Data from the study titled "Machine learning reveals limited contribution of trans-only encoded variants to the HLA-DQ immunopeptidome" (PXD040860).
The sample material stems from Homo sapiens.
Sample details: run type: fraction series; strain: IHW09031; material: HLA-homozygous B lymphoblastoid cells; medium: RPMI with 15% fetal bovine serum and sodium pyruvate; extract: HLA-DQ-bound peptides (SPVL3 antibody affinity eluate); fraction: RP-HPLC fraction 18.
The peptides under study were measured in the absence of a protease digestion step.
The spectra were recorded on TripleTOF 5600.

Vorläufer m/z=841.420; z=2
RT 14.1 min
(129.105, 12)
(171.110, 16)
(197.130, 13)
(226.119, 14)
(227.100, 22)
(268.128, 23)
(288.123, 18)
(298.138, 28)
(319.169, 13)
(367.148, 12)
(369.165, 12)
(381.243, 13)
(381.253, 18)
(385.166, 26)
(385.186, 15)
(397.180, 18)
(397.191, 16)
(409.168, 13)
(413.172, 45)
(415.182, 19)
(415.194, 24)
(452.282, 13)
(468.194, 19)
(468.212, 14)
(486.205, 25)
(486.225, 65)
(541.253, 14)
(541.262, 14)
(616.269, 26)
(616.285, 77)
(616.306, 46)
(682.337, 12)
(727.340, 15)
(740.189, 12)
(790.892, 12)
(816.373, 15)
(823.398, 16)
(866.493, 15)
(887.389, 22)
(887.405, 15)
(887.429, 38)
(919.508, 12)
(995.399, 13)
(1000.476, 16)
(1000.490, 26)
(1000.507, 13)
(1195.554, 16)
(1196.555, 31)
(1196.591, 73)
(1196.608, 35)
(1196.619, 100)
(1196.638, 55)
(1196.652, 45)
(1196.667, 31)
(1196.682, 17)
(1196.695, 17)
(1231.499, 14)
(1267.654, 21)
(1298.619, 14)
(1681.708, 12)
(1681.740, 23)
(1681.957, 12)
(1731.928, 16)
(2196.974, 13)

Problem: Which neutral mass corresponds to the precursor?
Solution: Computed: 1680.825 Da. Method: (m/z − 1.00728) × 2.

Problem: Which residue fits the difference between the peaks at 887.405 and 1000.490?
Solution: The separation is 113.085, consistent with leucine or isoleucine (L/I) at residue mass 113.084.

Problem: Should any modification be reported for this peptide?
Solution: Modifications to report: none.

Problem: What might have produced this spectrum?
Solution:
  TPSEAPVLAAEPEADKG, 99%

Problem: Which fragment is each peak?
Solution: a2 171.110, b3-H2O 268.128, int SEA 288.123, int EAP 298.138, y3 319.169, int APVL 381.253, int PSEA 385.166, b4-H2O 397.180, int PEAD 413.172, b4 415.182, int PVLAA 452.282, b5-H2O 468.212, b5 486.225, int PEADK 541.262, y6 616.285, b7 682.337, y7-H2O 727.340, y16^2 790.892, y8 816.373, y9 887.405, b10-H2O 919.508, y10 1000.490, y12 1196.619, y13 1267.654

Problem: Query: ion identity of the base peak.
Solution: m/z 1196.619 is labelled y12, which refers to the last 12 residues (PVLAAEPEADKG), charge 1+.